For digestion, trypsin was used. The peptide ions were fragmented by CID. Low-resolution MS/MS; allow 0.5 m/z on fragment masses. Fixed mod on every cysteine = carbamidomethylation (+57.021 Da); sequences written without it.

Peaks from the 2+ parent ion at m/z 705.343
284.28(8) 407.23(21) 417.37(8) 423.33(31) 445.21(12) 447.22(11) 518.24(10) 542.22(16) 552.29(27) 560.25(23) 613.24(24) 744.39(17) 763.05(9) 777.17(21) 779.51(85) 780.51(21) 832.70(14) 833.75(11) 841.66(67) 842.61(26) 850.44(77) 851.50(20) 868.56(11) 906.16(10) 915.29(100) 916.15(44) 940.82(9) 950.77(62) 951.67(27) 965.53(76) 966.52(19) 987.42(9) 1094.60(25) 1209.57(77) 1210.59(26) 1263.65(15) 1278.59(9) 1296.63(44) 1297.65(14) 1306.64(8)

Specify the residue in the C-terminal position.
Lysine, i.e. K.

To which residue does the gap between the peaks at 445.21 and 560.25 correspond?
The gap comes to 115.04. The residue that fits is aspartate (D), residue mass 115.03.

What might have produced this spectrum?
ISDEDALNEYLK
Est. probability: 0.99

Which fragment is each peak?
y3 423.33, b4 445.21, b5-H2O 542.22, y4 552.29, b5 560.25, b6-H2O 613.24, b7 744.39, y6 779.51, y6 13C 780.51, y7 850.44, y7 13C 851.50, y8 965.53, y8 13C 966.52, b9 987.42, y9 1094.60, y10 1209.57, y10 13C 1210.59, b11 1263.65, y11-H2O 1278.59, y11 1296.63, y11 13C 1297.65